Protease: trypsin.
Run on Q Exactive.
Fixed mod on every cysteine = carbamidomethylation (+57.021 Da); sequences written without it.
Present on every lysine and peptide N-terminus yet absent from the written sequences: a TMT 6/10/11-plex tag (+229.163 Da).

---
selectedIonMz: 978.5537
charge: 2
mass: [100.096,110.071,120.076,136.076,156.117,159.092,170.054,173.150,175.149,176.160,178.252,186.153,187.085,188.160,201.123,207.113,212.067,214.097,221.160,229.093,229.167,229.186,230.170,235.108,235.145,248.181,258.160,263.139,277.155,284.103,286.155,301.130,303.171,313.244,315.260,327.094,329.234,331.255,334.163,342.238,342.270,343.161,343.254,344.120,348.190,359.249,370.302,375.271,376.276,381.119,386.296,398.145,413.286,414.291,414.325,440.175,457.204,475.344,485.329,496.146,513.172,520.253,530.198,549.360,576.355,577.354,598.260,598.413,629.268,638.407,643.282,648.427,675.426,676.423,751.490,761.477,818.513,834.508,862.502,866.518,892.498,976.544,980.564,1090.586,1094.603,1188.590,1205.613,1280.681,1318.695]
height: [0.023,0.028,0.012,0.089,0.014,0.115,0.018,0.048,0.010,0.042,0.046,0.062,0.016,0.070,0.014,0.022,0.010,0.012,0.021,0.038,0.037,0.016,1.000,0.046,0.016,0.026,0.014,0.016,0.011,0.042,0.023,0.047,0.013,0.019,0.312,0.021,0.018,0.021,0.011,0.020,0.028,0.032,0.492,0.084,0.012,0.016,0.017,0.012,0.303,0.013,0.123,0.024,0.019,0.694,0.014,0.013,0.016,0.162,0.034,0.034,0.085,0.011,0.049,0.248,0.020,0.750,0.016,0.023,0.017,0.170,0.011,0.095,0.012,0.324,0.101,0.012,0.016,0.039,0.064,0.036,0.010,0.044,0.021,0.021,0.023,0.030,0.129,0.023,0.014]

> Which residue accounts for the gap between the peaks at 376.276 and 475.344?
That is a gap of 99.068, so it matches valine (V) (residue mass 99.068).

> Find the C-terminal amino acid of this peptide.
K, lysine.

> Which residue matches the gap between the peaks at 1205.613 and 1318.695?
The peaks are 113.082 apart, matching leucine or isoleucine (L/I) with residue mass 113.084.

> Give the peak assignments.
{"y1 +K": 376.28, "y2 +V": 475.34, "y3 +Y": 638.41, "y4 +I": 751.49, "y5 +D": 866.52, "y6 +N": 980.56, "y7 +N": 1094.60, "y8 +W": 1280.68, "b1 +L": 343.25, "b2 +A": 414.29, "b3 +Y": 577.35, "b4 +V": 676.42, "b5 +W": 862.50, "b6 +N": 976.54, "b7 +N": 1090.59, "b8 +D": 1205.61, "b9 +I": 1318.70, "y1-NH3": 359.25, "b8-NH3": 1188.59, "a1": 315.26, "a2": 386.30, "a3": 549.36, "a4": 648.43, "a5": 834.51, "internal AY-CO": 207.11, "internal NN": 229.09, "internal AY": 235.11, "internal YV-CO": 235.15, "internal VW-CO": 258.16, "internal YV": 263.14, "internal IY": 277.16, "internal VW": 286.16, "internal WN": 301.13, "internal NDI": 343.16, "internal NND": 344.12, "internal NNDI": 457.20, "internal AYVW": 520.25, "internal WNND": 530.20, "imm(Y)": 136.08, "imm(W)": 159.09, "tag ion": 230.17}

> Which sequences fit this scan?
LAYVWNNDIYVK - high